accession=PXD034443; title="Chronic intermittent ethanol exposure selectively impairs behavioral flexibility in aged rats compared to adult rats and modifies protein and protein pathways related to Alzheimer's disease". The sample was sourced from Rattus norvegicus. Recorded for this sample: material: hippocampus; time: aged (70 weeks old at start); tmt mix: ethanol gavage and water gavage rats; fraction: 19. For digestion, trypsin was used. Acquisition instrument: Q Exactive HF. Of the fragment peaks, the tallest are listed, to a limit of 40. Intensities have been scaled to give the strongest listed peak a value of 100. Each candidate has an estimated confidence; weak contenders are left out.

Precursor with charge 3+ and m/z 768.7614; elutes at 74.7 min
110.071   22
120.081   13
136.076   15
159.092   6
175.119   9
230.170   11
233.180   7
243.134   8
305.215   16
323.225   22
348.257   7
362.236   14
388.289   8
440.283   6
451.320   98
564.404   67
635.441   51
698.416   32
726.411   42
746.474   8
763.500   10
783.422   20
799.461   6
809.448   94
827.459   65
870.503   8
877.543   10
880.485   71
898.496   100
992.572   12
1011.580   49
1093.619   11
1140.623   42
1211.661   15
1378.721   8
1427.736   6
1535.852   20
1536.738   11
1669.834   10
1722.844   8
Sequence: [+304.2071]-GPD[-18.0106]GLTALEATDNQAIK[+304.2071]
Probability correct: 85%
Not ruled out: other, probability 15%
Mods: a TMTpro tag on the N-terminus, dehydration on D3 and a TMTpro tag on K17
Molecular formula: C88[13C]14H168N22[15N]4O33
Mass error: +0.2 ppm
Matched intensity: 81%
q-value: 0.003
Residues the ladder does not order: P2-L5
Fragment matches:
451.320 → y(1)
564.404 → y(2)
635.441 → y(3)
763.500 → y(4)
877.543 → y(5)
992.572 → y(6)
1093.619 → y(7)
362.236 → b(1)
726.411 → b(5)
827.459 → b(6)
898.496 → b(7)
1011.580 → b(8)
1140.623 → b(9)
1211.661 → b(10)
1427.736 → b(12)
1669.834 → b(14)
746.474 → y(4)-NH3
809.448 → b(6)-H2O
880.485 → b(7)-H2O
698.416 → a(5)
799.461 → a(6)
870.503 → a(7)
243.134 → internal LE
305.215 → tag ion